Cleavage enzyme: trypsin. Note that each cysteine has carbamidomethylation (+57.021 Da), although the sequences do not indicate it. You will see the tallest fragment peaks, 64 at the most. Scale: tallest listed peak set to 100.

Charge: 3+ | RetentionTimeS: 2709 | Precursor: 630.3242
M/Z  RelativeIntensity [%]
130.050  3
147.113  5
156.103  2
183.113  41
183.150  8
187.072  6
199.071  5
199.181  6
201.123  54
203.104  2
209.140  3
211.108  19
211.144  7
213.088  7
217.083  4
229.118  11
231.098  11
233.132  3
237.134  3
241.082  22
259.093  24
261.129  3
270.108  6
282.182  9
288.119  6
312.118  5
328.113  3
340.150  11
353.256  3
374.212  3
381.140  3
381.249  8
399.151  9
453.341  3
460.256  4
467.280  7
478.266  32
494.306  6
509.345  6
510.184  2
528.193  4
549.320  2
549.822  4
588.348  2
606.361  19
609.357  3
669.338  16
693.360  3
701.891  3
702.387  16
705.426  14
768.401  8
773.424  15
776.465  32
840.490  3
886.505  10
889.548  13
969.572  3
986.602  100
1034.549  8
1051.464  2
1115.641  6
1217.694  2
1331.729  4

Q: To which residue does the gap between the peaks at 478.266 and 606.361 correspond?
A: The peaks are 128.095 apart, matching lysine (K) with residue mass 128.095.

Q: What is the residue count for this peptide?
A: A total of 17 residues.

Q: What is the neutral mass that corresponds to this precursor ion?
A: 1887.951 Da [(m/z − 1.00728) × 3].

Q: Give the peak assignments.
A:
y1	147.11
y4	478.27
y5	606.36
y6	705.43
y7	776.47
y8	889.55
y9	986.60
y10	1115.64
y12	1331.73
y13^2	701.89
b2	229.12
y4-H2O	460.26
y5-H2O	588.35
y9-NH3	969.57
y10-H2O^2	549.32
y13-NH3^2	693.36
b2-H2O	211.11
b3-H2O	340.15
a2	201.12
int PL-CO	183.15
int AD	187.07
int DT-H2O	199.07
int TE-CO	203.10
int PL	211.14
int TE-H2O	213.09
int DT	217.08
int TE	231.10
int EE-H2O	241.08
int EE	259.09
int ADT-H2O	270.11
int PLA	282.18
int ADT	288.12
int PLAV	381.25
int PLAVK	509.35

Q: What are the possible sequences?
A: EVEEADTEPLAVKPFSK 0.99
Probable co-eluting peptide: LIM(+15.99)LAQTGQLR [z=2] - b3 374.21, y6 702.39, y7 773.42, y8 886.51